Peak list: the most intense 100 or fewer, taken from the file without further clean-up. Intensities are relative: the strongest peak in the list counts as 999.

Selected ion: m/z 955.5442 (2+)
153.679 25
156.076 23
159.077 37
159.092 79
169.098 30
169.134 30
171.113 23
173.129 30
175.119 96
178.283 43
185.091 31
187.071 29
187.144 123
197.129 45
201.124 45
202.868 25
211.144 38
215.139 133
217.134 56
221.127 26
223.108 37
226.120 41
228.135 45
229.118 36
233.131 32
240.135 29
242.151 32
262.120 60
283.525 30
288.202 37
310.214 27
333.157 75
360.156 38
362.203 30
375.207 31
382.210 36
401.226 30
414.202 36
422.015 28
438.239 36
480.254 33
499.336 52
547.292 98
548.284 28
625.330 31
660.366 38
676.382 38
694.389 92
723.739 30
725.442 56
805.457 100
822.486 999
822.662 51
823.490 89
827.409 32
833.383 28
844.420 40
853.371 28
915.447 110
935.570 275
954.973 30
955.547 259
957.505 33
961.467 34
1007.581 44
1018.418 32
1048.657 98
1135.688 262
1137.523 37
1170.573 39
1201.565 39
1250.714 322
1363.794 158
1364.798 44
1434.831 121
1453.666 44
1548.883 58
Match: TLFNALDSILPPERPVK
Match probability: 0.99
Modifications: none; Molecular formula: C88H144N22O25; Calculated mass: 1909.0673 Da; Mass error: +3.4 ppm; Intensity explained: 68%; Cleavages seen: 11 of 16; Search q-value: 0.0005; Order not fixed by the main ion series: T1-L2, P12-E13, R14-K17
Peak labels: 173.13: int SI-CO, 187.14: a(2), 197.13: b(2)-H2O, 201.12: int SI, 211.14: int LP, 215.14: b(2), 229.12: int LD, 262.12: int FN, 333.16: int FNA, 362.20: b(3), 414.20: int NALD, 480.25: int PPER, 499.34: y(4), 547.29: b(5), 660.37: b(6), 676.38: int PPERPV, 725.44: y(6), 805.46: y(7)-NH3, 822.49: y(7), 823.49: y(7) iso1, 844.42: b(8)-H2O, 935.57: y(8), 955.55: precursor²⁺, 957.51: b(9)-H2O, 1048.66: y(9), 1135.69: y(10), 1250.71: y(11), 1363.79: y(12), 1364.80: y(12) iso1, 1434.83: y(13), 1548.88: y(14)

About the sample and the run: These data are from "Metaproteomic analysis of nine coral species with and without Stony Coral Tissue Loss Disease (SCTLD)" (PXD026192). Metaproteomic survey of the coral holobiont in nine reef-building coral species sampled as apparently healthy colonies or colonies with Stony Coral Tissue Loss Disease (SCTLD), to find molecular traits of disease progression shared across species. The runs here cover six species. Recorded for this sample: organism: Pseudodiploria clivosa; material: coral nubbin (tissue with skeleton). The sample was digested using trypsin. Recorded on Orbitrap Fusion Lumos.